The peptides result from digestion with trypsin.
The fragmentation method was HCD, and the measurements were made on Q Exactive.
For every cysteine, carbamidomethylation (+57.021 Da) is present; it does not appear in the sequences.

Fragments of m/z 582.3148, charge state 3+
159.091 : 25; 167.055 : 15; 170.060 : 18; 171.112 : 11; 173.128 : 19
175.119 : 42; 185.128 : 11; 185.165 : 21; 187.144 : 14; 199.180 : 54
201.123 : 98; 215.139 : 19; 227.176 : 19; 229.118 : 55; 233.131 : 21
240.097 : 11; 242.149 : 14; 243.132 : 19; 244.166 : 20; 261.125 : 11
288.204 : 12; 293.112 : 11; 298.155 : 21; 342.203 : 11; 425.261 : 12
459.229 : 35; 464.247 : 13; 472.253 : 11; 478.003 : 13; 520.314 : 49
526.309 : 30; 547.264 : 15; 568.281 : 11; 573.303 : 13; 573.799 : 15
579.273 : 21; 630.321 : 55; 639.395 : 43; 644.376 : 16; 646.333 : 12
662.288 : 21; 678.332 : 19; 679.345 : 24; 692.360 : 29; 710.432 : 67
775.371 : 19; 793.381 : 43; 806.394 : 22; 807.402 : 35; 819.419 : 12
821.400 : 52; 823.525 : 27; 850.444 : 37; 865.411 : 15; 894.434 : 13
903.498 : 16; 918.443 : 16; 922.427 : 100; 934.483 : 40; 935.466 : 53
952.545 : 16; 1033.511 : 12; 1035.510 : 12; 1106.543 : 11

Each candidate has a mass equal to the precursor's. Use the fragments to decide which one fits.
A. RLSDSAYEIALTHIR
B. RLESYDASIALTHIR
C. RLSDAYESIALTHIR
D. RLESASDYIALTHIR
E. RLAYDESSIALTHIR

Answer: A
b and y ion matches: 14 for A, 10 for B, 11 for C, 10 for D and 10 for E.

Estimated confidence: 0.99
Annotation: y(1) 175.119; y(2) 288.204; y(3) 425.261; y(4) 526.309; y(5) 639.395; y(6) 710.432; y(7) 823.525; y(8) 952.545; b(4) 472.253; b(6) 630.321; b(7) 793.381; b(8) 922.427; b(9) 1035.510; b(10) 1106.543; b(7)-18 775.371; a(8) 894.434